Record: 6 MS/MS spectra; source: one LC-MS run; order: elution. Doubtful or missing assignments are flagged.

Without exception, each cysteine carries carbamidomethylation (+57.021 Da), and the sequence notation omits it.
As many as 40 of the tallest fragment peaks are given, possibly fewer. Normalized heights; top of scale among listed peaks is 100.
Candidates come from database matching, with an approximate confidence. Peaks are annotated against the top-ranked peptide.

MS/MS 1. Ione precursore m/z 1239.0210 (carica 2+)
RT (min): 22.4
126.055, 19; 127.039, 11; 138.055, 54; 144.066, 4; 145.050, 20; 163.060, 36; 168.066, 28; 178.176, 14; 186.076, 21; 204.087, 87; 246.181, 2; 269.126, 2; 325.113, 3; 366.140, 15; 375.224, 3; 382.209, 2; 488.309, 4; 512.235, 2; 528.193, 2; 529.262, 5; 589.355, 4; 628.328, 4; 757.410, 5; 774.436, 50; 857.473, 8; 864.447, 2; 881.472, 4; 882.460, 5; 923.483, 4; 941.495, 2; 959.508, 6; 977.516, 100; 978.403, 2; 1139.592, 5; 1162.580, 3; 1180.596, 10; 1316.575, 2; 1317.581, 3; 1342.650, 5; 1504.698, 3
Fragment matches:
| m/z | ion |
|---|---|
| 246.181 | y2 |
| 488.309 | y4 |
| 589.355 | y5 |
| 529.262 | b5 |
| 628.328 | b6 |
| 269.126 | b3-H2O |
| 512.235 | b5-NH3 |
| 138.055 | oxonium HexNAc fragment |
| 144.066 | oxonium HexNAc fragment |
| 168.066 | oxonium HexNAc-2H2O |
| 186.076 | oxonium HexNAc-H2O |
| 204.087 | oxonium HexNAc |
| 366.140 | oxonium HexHexNAc |
| 528.193 | oxonium Hex2HexNAc |
| 774.436 | Y0 |
| 977.516 | Y1 |
| 1180.596 | Y2 |
| 1342.650 | Y3 |
| 1504.698 | Y4 |
Assignment: NATEIVK plus an N-glycan near 1703 Da; its composition is open
ID confidence: 90%

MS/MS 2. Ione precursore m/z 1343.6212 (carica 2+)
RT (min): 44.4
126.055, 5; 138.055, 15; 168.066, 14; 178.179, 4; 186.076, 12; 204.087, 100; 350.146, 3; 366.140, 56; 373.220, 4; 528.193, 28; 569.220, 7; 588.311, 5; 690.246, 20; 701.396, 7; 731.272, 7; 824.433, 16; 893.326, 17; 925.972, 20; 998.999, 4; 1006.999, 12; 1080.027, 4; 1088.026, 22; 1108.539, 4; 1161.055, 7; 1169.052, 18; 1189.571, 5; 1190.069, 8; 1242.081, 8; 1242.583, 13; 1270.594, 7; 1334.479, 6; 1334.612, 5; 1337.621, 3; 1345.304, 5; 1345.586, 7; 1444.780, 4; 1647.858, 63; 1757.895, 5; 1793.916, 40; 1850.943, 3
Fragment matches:
| m/z | ion |
|---|---|
| 373.220 | y3 |
| 588.311 | y5 |
| 701.396 | y6 |
| 138.055 | oxonium HexNAc fragment |
| 168.066 | oxonium HexNAc-2H2O |
| 186.076 | oxonium HexNAc-H2O |
| 204.087 | oxonium HexNAc |
| 366.140 | oxonium HexHexNAc |
| 528.193 | oxonium Hex2HexNAc |
| 824.433 | Y1^2 |
| 925.972 | Y2^2 |
| 998.999 | Y2+Fuc^2 |
| 1006.999 | Y3^2 |
| 1088.026 | Y4^2 |
| 1169.052 | Y5^2 |
| 1444.780 | Y0 |
| 1647.858 | Y1 |
| 1793.916 | Y1+Fuc |
| 1850.943 | Y2 |
Assignment: AN[+1241.4545]STGTLVITNPTR
ID confidence: 90%
Molecular formula: C108H184N22O56
Bonds covered: 3 of 13
Source protein: Contactin-1 (Cntn1, P12960)
Species: Mus musculus
Stretches of unproven order: A1-V8, T10-N11, P12-R14

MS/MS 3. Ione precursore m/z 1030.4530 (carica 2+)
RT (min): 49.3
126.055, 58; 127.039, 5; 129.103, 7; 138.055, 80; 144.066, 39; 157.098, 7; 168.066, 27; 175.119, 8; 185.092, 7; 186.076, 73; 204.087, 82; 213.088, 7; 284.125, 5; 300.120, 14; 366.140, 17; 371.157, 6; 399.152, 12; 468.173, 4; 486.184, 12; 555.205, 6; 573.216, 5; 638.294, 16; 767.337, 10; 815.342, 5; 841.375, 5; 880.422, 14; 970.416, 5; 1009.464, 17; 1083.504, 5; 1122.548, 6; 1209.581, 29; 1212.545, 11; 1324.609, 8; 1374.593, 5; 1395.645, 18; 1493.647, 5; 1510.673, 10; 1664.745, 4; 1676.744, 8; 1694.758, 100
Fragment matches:
| m/z | ion |
|---|---|
| 175.119 | y1 |
| 638.294 | y6 |
| 767.337 | y7 |
| 880.422 | y8 |
| 1009.464 | y9 |
| 1122.548 | y10 |
| 1209.581 | y11 |
| 1324.609 | y12 |
| 1395.645 | y13 |
| 1510.673 | y14 |
| 185.092 | b2 |
| 300.120 | b3 |
| 371.157 | b4 |
| 486.184 | b5 |
| 573.216 | b6 |
| 815.342 | b8 |
| 1493.647 | y14-NH3 |
| 468.173 | b5-H2O |
| 555.205 | b6-H2O |
| 157.098 | a2 |
| 138.055 | oxonium HexNAc fragment |
| 144.066 | oxonium HexNAc fragment |
| 168.066 | oxonium HexNAc-2H2O |
| 186.076 | oxonium HexNAc-H2O |
| 204.087 | oxonium HexNAc |
| 366.140 | oxonium HexHexNAc |
| 1694.758 | Y0 |
| 213.088 | internal-PD |
| 284.125 | internal-PDA |
| 399.152 | internal-PDAD |
Assignment: SPDADSIEIEGTSSMR plus O-linked sugar of composition HexNAc1Hex1 (+365.132 Da), site not determined
ID confidence: 90%

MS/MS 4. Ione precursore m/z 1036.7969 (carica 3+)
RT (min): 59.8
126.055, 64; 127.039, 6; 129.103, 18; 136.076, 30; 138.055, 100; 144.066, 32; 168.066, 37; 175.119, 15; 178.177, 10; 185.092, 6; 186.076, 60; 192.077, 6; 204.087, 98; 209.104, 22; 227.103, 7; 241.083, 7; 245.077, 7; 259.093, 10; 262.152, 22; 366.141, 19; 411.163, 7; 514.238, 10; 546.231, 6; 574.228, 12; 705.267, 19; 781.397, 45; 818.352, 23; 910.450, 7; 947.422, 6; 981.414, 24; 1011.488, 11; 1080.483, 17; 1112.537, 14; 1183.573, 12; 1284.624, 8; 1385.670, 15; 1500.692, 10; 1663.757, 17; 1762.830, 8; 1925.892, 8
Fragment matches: no assignments
Assignment: not identified

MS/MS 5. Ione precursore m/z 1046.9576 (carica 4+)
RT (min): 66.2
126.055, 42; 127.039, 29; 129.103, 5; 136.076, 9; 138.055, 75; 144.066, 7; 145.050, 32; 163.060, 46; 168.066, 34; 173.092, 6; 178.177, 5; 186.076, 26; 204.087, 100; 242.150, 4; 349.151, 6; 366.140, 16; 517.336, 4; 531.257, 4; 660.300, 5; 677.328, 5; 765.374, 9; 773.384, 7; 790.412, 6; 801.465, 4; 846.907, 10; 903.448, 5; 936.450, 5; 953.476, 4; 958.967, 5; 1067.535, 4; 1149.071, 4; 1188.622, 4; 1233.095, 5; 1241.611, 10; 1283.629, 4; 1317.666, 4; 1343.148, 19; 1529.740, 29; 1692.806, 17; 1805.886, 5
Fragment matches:
| m/z | ion |
|---|---|
| 517.336 | y5 |
| 801.465 | y7 |
| 1188.622 | y10 |
| 1317.666 | y11 |
| 1529.740 | y13 |
| 765.374 | y13^2 |
| 1692.806 | y14 |
| 846.907 | y14^2 |
| 1805.886 | y15 |
| 903.448 | y15^2 |
| 1067.535 | y18^2 |
| 1149.071 | y19^2 |
| 349.151 | b3 |
| 677.328 | b6 |
| 790.412 | b7 |
| 953.476 | b8 |
| 129.103 | y1-H2O |
| 958.967 | y16-NH3^2 |
| 531.257 | b5-H2O |
| 660.300 | b6-NH3 |
| 773.384 | b7-NH3 |
| 936.450 | b8-NH3 |
| 138.055 | oxonium HexNAc fragment |
| 144.066 | oxonium HexNAc fragment |
| 168.066 | oxonium HexNAc-2H2O |
| 186.076 | oxonium HexNAc-H2O |
| 204.087 | oxonium HexNAc |
| 366.140 | oxonium HexHexNAc |
| 1241.611 | Y0^2 |
| 1343.148 | Y1^2 |
| 242.150 | internal-LQ |
| 136.076 | imm. Y |
Assignment: AN[+1702.5813]YSLQIYPDESHYFHSVALK
ID confidence: 90%
Molecular formula: C179H270N30O84
Bonds covered: 9 of 20
Source protein: A-type potassium channel modulatory protein DPP6 (Dpp6, Q9Z218)
Species: Mus musculus
Stretches of unproven order: A1-N2, S4-Q6, P9-D10, S12-Y14, F15-H16, S17-K21

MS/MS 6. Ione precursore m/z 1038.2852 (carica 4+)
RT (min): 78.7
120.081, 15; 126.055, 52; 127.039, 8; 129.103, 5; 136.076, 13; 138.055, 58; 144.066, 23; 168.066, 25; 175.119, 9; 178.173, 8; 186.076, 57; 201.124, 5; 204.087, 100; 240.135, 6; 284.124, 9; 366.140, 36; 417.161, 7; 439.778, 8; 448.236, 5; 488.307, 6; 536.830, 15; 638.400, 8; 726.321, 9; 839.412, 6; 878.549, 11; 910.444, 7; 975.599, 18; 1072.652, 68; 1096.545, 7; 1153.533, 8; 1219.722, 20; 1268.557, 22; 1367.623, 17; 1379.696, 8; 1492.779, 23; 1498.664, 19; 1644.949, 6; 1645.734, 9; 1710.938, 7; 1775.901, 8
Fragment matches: no assignments
Assignment: not identified

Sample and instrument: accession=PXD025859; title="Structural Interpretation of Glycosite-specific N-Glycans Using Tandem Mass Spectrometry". Proteins reduced (DTT), alkylated (iodoacetamide), trypsin digested twice, desalted on C18/HLB; intact glycopeptides enriched by Oasis MAX and/or ZIC-HILIC in different orders; some treated with exoglycosidases; LC-MS/MS on Orbitrap Fusion Lumos with stepped collision energy. Conditions of this sample: organism: Mus musculus; material: brain; treatment: sialidase. The digest was prepared with trypsin. Data were collected with HCD fragmentation on Orbitrap Fusion Lumos.